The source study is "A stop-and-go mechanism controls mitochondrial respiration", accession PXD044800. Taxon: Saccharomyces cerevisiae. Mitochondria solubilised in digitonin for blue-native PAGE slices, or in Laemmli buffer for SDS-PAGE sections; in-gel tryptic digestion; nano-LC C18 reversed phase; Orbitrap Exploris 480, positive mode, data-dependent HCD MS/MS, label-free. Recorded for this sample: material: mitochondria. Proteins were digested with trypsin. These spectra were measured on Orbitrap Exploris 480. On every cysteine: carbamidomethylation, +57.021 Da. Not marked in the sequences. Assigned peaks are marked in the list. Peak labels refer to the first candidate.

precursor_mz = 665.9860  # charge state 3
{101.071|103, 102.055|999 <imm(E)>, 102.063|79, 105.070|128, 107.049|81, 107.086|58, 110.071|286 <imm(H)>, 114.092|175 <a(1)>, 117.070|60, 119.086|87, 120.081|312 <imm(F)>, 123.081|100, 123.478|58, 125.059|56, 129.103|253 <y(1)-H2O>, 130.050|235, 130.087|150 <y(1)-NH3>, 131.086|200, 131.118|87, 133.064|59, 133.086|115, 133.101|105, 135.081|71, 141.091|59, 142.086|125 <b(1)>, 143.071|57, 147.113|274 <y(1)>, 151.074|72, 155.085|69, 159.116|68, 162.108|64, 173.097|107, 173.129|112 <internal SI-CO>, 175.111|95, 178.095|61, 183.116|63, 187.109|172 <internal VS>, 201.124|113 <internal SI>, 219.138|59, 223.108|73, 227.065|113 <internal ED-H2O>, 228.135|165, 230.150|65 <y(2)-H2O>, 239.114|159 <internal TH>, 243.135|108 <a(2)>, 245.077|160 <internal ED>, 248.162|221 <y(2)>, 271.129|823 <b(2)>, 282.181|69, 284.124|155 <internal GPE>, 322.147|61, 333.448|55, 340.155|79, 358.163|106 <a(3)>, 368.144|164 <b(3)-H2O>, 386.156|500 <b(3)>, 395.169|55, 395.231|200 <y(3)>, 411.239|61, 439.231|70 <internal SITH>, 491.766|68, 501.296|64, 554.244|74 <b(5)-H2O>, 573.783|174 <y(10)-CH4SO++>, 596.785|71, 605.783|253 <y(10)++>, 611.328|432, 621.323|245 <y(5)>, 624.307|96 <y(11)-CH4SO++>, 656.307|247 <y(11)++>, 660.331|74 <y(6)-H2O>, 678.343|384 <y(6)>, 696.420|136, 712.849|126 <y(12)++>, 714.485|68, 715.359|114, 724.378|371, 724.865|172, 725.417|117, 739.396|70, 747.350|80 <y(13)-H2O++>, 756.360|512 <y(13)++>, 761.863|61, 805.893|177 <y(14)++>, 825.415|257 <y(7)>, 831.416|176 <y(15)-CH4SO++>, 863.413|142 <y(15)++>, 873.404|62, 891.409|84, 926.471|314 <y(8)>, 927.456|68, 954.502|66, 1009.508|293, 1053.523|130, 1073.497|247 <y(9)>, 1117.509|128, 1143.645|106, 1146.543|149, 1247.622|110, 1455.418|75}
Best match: [Formyl]-LEDVSITHM[Oxidation]TFGPEFTK [70%]